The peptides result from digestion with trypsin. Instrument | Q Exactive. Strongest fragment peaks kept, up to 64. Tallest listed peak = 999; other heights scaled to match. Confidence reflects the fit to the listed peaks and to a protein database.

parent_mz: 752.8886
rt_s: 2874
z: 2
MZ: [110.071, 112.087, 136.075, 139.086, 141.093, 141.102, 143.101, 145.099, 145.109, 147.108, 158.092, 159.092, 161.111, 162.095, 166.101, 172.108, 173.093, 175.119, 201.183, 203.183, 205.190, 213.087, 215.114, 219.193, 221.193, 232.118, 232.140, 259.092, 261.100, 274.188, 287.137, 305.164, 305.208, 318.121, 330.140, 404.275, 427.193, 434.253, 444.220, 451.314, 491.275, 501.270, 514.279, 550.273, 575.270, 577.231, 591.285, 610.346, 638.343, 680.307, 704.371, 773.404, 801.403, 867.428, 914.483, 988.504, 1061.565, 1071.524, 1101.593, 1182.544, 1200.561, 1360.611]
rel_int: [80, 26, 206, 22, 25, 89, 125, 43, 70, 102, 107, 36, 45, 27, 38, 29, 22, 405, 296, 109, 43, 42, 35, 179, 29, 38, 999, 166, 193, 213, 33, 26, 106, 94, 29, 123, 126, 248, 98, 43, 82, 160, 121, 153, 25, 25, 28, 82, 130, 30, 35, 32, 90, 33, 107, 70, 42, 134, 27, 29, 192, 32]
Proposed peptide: (+304.21)-EGFYLFPDGR, probability 99%
Calculated mass: 1503.7665 Da | Error: -2.5 ppm | Matched intensity: 49% | Cleavages seen: 8 of 9 | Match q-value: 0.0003 | Observed mass: 1503.763 Da
Fragment ions: 175.119 = y1, 232.140 = y2, 444.220 = y4, 591.285 = y5, 704.371 = y6, 867.428 = y7, 1071.524 = y9, 434.253 = b1, 491.275 = b2, 638.343 = b3, 801.403 = b4, 914.483 = b5, 1061.565 = b6, 158.092 = y1-17, 215.114 = y2-17, 330.140 = y3-17, 427.193 = y4-17, 287.137 = y5-18(2+), 610.346 = a3, 213.087 = internal-PD, 112.087 = imm(R-17), 136.075 = imm(Y)